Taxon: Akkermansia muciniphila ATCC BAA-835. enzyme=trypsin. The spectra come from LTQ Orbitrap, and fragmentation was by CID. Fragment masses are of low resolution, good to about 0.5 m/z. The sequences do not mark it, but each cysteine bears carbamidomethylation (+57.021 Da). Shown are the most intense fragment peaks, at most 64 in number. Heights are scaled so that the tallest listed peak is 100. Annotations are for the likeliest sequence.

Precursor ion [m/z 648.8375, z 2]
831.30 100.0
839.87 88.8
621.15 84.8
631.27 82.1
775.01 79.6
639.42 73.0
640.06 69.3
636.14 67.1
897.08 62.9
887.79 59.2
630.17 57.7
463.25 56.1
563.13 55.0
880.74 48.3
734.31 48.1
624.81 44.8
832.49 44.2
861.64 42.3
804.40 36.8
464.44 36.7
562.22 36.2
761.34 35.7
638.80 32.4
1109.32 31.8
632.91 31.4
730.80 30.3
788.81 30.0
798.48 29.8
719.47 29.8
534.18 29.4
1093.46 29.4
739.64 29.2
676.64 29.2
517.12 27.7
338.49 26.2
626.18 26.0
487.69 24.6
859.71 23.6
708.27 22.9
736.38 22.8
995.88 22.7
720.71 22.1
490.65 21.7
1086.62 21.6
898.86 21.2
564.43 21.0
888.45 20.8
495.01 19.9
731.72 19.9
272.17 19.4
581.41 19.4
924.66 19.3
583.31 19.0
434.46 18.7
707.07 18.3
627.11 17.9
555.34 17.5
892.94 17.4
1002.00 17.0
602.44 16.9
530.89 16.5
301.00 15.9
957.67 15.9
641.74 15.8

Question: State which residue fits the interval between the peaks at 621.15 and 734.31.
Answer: The residue matching the gap of 113.16 is leucine or isoleucine (L/I), residue mass 113.08.

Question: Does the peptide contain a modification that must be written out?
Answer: Modifications to report: none.

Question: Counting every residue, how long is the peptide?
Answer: Its length is 12 residues.

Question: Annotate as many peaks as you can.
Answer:
b3	272.17
y4	463.25
b5	563.13
y6	621.15
parent-H2O(2+)	639.42
y7	734.31

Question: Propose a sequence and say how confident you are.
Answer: TAVQYIGTGQMK, 99%

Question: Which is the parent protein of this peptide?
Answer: Beta-ketoacyl-[acyl-carrier-protein] synthase III (fabH, B2UPJ0), residues 132 to 143.